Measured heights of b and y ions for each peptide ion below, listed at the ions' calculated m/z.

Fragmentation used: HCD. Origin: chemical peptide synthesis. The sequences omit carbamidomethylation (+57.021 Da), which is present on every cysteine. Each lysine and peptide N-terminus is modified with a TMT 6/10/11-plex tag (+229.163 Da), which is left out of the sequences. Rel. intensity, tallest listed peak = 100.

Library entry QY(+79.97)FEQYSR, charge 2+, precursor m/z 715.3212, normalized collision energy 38
-----
175.119 : 100 = y1
358.229 : 66 = b1
553.273 : 46 = y4
877.369 : 42 = b4
262.151 : 41 = y2
601.258 : 41 = b2
748.327 : 36 = b3
1005.428 : 36 = b5
425.214 : 33 = y3
1072.414 : 13 = y7
829.384 : 11 = y6
682.315 : 10 = y5
1168.491 : 7 = b6
-----

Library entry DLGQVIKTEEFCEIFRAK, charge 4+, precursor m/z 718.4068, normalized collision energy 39
-----
345.197 : 100 = b1
643.361 : 88 = b4
447.313 : 71 = y2
376.276 : 60 = y1
742.430 : 53 = b5
432.287 : 45 = y5++
786.456 : 42 = b10++
606.889 : 37 = b7++
515.303 : 35 = b3
458.281 : 31 = b2
650.358 : 29 = y8++
743.422 : 27 = y14+++
855.514 : 24 = b6
721.935 : 18 = b9++
714.879 : 15 = y9++
829.924 : 13 = y11++
710.399 : 12 = y13+++
1004.527 : 12 = b13++
805.115 : 10 = y16+++
859.990 : 10 = b11++
1008.553 : 10 = y12++
940.005 : 9 = b12++
1065.095 : 9 = y13++
1152.640 : 9 = y7
375.745 : 8 = y4++
576.823 : 8 = y7++
657.413 : 8 = b8++
672.704 : 8 = y12+++
496.808 : 7 = y6++
1557.793 : 7 = y10
1658.841 : 7 = y11
603.414 : 6 = y3
-----

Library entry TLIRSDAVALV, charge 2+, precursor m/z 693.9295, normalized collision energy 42
-----
458.277 : 100 = b6++
543.329 : 40 = b8++
578.848 : 40 = b9++
493.795 : 36 = b7++
444.302 : 19 = b2
557.386 : 17 = b3
915.546 : 13 = b6
231.170 : 12 = y2
331.218 : 10 = b1
635.390 : 9 = b10++
986.583 : 8 = b7
1085.652 : 8 = b8
1156.689 : 7 = b9
1056.641 : 4 = y10
118.086 : 3 = y1
400.763 : 2 = b5++
528.824 : 2 = y10++
943.557 : 2 = y9
713.487 : 1 = b4
830.473 : 1 = y8
-----

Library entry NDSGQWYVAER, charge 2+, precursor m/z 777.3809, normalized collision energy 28
-----
175.119 : 100 = y1
459.240 : 100 = b2
1095.522 : 60 = y9
731.352 : 40 = b5
917.431 : 40 = b6
1080.495 : 20 = b7
-----

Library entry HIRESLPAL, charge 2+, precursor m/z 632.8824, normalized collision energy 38
-----
300.192 : 100 = y3
531.817 : 84 = b7++
483.290 : 67 = b6++
567.335 : 61 = b8++
426.748 : 58 = b5++
965.573 : 48 = b6
367.229 : 24 = b1
383.232 : 19 = b4++
898.536 : 18 = y8
852.489 : 17 = b5
480.313 : 15 = b2
203.139 : 13 = y2
785.452 : 12 = y7
132.102 : 7 = y1
636.414 : 5 = b3
765.457 : 5 = b4
-----

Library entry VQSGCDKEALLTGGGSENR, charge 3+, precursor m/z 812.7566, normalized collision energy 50
-----
175.119 : 100 = y1
329.239 : 83 = b1
289.162 : 59 = y2
876.408 : 59 = b6
457.297 : 53 = b2
681.858 : 35 = b8++
676.301 : 23 = y7
777.349 : 23 = y8
717.377 : 20 = b9++
544.329 : 19 = b3
890.433 : 18 = y9
1074.554 : 18 = y11
601.351 : 15 = b4
1003.517 : 13 = y10
617.337 : 11 = b7++
761.381 : 11 = b5
619.279 : 10 = y6
418.204 : 7 = y3
562.258 : 7 = y5
773.919 : 6 = b10++
1203.596 : 5 = y12
505.237 : 4 = y4
-----

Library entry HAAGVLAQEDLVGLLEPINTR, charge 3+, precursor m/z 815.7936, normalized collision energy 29
-----
611.325 : 100 = b10++
1012.579 : 61 = y9
600.346 : 43 = y5
729.389 : 28 = y6
842.473 : 28 = y7
667.867 : 27 = b11++
665.393 : 21 = b5
745.912 : 20 = b13++
778.477 : 20 = b6
1111.647 : 18 = y10
849.514 : 17 = b7
389.742 : 12 = b6++
489.290 : 12 = b8++
553.811 : 10 = b9++
955.557 : 10 = y8
425.261 : 9 = b7++
717.401 : 9 = b12++
1221.642 : 9 = b10
333.200 : 8 = b5++
977.573 : 6 = b8
509.303 : 4 = b3
566.325 : 4 = b4
1334.727 : 4 = b11
1339.758 : 4 = y12
1224.731 : 3 = y11
175.119 : 2 = y1
276.167 : 2 = y2
367.229 : 2 = b1
438.266 : 2 = b2
802.454 : 2 = b14++
1106.616 : 2 = b9
1468.801 : 2 = y13
283.666 : 1 = b4++
1490.816 : 1 = b13
-----

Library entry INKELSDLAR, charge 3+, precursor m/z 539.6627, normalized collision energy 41
-----
629.874 : 100 = b7++
359.240 : 48 = y3
175.119 : 39 = y1
472.302 : 21 = b4++
637.867 : 12 = y9++
721.935 : 9 = b9++
343.254 : 8 = b1
674.383 : 8 = y6
686.416 : 8 = b8++
528.845 : 7 = b5++
407.781 : 6 = b3++
561.299 : 5 = y5
572.361 : 5 = b6++
803.426 : 5 = y7
246.156 : 4 = y2
457.297 : 4 = b2
474.267 : 2 = y4
-----